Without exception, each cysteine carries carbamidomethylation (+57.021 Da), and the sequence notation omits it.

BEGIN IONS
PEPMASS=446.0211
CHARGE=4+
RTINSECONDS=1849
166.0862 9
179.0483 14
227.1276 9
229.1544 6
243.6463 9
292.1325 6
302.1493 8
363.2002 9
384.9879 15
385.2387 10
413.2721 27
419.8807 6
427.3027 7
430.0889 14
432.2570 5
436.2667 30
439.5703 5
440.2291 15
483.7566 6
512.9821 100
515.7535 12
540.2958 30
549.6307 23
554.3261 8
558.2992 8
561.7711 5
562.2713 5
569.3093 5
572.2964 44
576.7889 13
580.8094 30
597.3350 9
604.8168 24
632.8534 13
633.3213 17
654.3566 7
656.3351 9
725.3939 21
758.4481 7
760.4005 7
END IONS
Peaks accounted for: none made
Hits: unassigned
Observed mass: 1780.055 Da

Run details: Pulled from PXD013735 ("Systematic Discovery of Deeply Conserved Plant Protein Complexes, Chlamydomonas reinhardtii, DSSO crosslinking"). The sample was prepared from Chlamydomonas reinhardtii. Digestion was done with chymotrypsin. Data were collected with CID fragmentation on Orbitrap Fusion Lumos.